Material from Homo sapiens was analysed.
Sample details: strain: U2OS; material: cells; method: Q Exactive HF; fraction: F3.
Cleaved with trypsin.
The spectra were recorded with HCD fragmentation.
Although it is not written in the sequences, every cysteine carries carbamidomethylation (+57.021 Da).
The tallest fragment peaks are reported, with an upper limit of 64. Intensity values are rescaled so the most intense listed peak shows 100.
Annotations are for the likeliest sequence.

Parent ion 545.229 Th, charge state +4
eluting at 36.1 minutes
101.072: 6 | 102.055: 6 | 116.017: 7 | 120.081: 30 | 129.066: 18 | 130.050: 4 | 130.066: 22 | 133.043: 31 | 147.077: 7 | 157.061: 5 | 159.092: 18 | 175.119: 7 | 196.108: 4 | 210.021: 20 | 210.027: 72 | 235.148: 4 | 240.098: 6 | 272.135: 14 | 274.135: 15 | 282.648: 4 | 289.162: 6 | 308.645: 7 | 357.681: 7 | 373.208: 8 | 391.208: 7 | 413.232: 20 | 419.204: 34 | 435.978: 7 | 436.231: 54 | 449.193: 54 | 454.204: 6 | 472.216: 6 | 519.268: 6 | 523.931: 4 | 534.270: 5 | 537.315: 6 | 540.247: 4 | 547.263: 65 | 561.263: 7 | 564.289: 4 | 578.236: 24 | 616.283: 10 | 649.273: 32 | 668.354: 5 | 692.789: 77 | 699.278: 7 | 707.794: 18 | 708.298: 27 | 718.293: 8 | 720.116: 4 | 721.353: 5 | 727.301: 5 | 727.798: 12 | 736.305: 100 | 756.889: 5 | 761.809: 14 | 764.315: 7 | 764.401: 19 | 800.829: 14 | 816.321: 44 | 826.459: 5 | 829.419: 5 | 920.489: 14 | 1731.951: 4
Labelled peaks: 101.072 imm(Q) | 102.055 imm(E) | 120.081 imm(F) | 133.043 imm(C(cam)) | 159.092 imm(W) | 175.119 y1 | 272.135 b2 | 274.135 b4²⁺ | 289.162 y2 | 391.208 a3 | 419.204 b3 | 449.193 y3 | 519.268 a4 | 547.263 b4 | 578.236 y4 | 649.273 y9²⁺ | 692.789 y10²⁺ | 699.278 b11-NH3²⁺ | 707.794 b11²⁺ | 708.298 b11²⁺ 13C | 727.301 y11-H2O²⁺ | 727.798 y11-NH3²⁺ | 736.305 y11²⁺ | 764.315 y5 | 800.829 b12²⁺ | 816.321 y12²⁺
Proposed peptide: RDFQCSSFRDDWECNR [99%]
Mods: only the fixed ones; Matched intensity: 61%; Bonds covered: 11 of 15; Taxon: Homo sapiens; Order not fixed by the main ion series: R1-D2, F8-D11